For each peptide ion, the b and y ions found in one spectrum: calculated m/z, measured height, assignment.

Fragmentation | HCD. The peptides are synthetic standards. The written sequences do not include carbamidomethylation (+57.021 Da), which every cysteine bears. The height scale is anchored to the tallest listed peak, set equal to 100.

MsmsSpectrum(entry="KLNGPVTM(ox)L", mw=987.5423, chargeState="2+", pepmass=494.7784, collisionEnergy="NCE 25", mass_to_charge=[609.372, 857.455, 380.185, 710.420, 279.137, 132.102, 429.231, 633.328, 356.229, 576.306, 747.371, 242.186, 355.713, 413.251, 510.303, 479.253, 860.455], abundance=[100, 81, 78, 73, 72, 51, 41, 19, 17, 12, 10, 9, 8, 6, 5, 3, 2], assignment=["b6", "b8", "y3", "b7", "y2", "y1", "b8^2+", "y6", "b3", "y5", "y7", "b2", "b7^2+", "b4", "b5", "y4", "y8"])

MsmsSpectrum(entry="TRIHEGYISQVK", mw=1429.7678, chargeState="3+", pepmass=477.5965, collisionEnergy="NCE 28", mass_to_charge=[461.272, 508.299, 319.174, 347.685, 794.441, 429.217, 574.356, 254.653, 147.113, 593.304, 485.759, 737.419, 529.275, 857.426, 923.483, 246.181, 694.363, 642.838, 637.342, 258.156, 371.240, 374.240, 970.510, 1057.542, 1185.601, 287.682, 369.213, 530.775, 587.317, 665.367], abundance=[100, 97, 90, 87, 76, 73, 70, 55, 42, 40, 34, 31, 29, 29, 25, 20, 17, 11, 9, 8, 8, 8, 6, 6, 6, 5, 5, 5, 5, 4], assignment=["y4", "b4", "b5^2+", "b6^2+", "y7", "b7^2+", "y5", "b4^2+", "y1", "b10^2+", "b8^2+", "y6", "b9^2+", "b7", "y8", "y2", "b6", "b11^2+", "b5", "b2", "b3", "y3", "b8", "b9", "b10", "y5^2+", "y6^2+", "y9^2+", "y10^2+", "y11^2+"])

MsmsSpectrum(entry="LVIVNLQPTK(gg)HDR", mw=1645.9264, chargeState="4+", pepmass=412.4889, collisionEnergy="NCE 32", mass_to_charge=[434.225, 213.160, 867.443, 770.390, 326.244, 427.205, 669.343, 175.119, 539.355, 385.699, 290.146, 425.312, 995.502, 611.818, 652.439, 661.352, 335.175, 289.819, 554.797, 1108.586, 441.237], abundance=[100, 45, 44, 35, 25, 25, 23, 21, 17, 12, 11, 8, 6, 4, 4, 4, 3, 2, 2, 2, 1], assignment=["y6^2+", "b2", "y6", "y5", "b3", "y3", "y4", "y1", "b5", "y5^2+", "y2", "b4", "y7", "y9^2+", "b6", "y10^2+", "y4^2+", "y6^3+", "y8^2+", "y8", "y10^3+"])

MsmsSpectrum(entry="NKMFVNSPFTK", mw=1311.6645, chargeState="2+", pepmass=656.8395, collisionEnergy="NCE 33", mass_to_charge=[939.493, 1070.534, 492.282, 243.145, 374.186, 792.425, 693.357, 248.160, 579.314, 599.818, 147.113, 521.254, 620.323, 395.229, 821.397, 734.365, 1065.519, 347.182], abundance=[100, 93, 77, 66, 58, 43, 41, 31, 26, 19, 15, 15, 8, 7, 4, 3, 2, 1], assignment=["y8", "y9", "y4", "b2", "b3", "y7", "y6", "y2", "y5", "y10^2+", "y1", "b4", "b5", "y3", "b7", "b6", "b9", "y6^2+"])

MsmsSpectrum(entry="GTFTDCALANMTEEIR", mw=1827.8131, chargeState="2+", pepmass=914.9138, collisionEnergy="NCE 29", mass_to_charge=[963.456, 1076.541, 892.419, 1147.578, 1422.635, 1307.608, 647.336, 778.376, 175.119, 288.203, 417.246, 1523.683, 546.288, 407.193, 753.287, 522.219], abundance=[100, 60, 58, 44, 31, 29, 21, 20, 16, 16, 13, 13, 7, 5, 5, 4], assignment=["y8", "y9", "y7", "y10", "y12", "y11", "y5", "y6", "y1", "y2", "y3", "y13", "y4", "b4", "b7", "b5"])

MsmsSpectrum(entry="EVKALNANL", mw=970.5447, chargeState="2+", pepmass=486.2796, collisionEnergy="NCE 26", mass_to_charge=[726.414, 132.102, 246.145, 229.118, 743.441, 840.457, 655.377, 541.334, 428.250, 317.182, 363.711, 431.225, 328.192, 357.213, 615.346], abundance=[100, 96, 89, 73, 70, 58, 35, 34, 22, 15, 14, 9, 7, 7, 3], assignment=["b7", "y1", "y2", "b2", "y7", "b8", "b6", "b5", "b4", "y3", "b7^2+", "y4", "b6^2+", "b3", "y6"])